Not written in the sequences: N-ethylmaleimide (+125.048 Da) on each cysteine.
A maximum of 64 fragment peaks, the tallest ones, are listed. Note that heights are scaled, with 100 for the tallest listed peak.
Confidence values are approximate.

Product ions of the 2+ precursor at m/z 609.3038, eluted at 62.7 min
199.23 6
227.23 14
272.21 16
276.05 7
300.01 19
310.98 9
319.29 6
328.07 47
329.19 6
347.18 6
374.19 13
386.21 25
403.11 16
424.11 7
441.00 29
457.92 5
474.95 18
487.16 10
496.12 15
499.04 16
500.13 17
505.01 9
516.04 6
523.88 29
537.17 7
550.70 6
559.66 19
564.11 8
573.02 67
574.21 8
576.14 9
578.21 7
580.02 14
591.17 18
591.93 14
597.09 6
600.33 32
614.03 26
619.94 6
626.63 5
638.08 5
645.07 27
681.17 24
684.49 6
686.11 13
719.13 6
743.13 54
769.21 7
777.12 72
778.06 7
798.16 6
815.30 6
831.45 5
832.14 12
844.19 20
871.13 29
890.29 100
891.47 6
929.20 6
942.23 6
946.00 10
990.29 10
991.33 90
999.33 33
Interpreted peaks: 272.21 = y2; 386.21 = y3; 499.04 = y4; 614.03 = y5; 777.12 = y6; 890.29 = y7; 559.66 = y8^2; 328.07 = b2; 441.00 = b3; 719.13 = b5; 832.14 = b6; 597.09 = y5-NH3; 929.20 = b7-NH3; 300.01 = a2; 576.14 = a4; 600.33 = parent-H2O^2; 778.06 = y6 M+1; 891.47 = y7 M+1
Matches: {"VCLYDLNPR": "99%"}
Mods: only the fixed ones; Formula: C54H84N14O16S; Monoisotopic mass: 1216.5910 Da; Bond coverage: 7 of 8; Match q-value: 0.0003; Residues whose order the peaks leave open: P8-R9

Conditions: Cleavage enzyme: trypsin. Instrument: Orbitrap Fusion Lumos, CID. Fragment masses are of low resolution, good to about 0.5 m/z.